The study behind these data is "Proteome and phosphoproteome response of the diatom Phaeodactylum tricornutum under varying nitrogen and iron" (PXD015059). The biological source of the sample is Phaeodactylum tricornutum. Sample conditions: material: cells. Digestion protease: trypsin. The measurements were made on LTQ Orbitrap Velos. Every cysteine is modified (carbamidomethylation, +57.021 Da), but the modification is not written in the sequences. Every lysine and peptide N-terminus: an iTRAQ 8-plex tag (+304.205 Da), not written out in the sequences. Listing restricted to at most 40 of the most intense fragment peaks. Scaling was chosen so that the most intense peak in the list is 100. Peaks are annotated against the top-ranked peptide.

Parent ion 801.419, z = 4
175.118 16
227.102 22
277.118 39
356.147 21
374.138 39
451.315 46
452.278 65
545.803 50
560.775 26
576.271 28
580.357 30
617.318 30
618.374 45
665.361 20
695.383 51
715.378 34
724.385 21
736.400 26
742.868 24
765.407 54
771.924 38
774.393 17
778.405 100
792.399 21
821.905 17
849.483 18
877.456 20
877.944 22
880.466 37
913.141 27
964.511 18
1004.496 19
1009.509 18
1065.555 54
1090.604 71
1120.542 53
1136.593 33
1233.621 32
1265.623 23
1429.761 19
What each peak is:
m/z 451.315: y1
m/z 580.357: y2
m/z 695.383: y3
m/z 880.466: y5
m/z 1090.604: y7
m/z 545.803: y7^2
m/z 821.905: y11^2
m/z 452.278: b1
m/z 765.407: b4
m/z 1120.542: b7
m/z 1233.621: b8
Interpretation: FPSEPEELLTIFEFEPLNADEK
Confidence in the match: fairly confident, 90%
Share of listed intensity explained: 38%; Backbone bonds with an ion: 10 of 21; Precursor neutral mass: 3201.647 Da